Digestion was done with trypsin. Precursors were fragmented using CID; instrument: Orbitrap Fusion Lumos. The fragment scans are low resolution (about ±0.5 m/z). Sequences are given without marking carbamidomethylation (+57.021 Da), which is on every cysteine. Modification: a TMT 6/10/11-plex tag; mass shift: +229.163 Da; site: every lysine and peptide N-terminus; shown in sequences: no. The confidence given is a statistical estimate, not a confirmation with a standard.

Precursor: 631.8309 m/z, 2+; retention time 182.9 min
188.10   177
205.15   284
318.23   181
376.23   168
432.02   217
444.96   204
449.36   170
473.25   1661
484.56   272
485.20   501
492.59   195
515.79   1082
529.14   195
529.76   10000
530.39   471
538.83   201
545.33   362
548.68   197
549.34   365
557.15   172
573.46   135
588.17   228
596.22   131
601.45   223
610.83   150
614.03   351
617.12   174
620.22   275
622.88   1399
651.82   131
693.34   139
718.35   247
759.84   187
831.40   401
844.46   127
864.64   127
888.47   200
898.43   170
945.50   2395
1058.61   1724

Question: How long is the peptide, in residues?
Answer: 10 amino acid residues.

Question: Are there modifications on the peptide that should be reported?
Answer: Negative.

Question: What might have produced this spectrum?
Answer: SANSELGGIW
Est. probability: 99%

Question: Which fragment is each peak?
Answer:
945.50  b8
1058.61  b9
622.88  p-H2O(2+)
485.20  b3-NH3
831.40  b6
545.33  y5
205.15  y1
718.35  b5
888.47  b7
318.23  y2

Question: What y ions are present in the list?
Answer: y1, y2 and y5.

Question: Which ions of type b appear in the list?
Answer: b5, b6, b7, b8 and b9.

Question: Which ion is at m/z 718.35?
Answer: The ion observed at m/z 718.35 is b5. It represents the first 5 residues (SANSE), charge 1+.

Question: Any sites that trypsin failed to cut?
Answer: None present.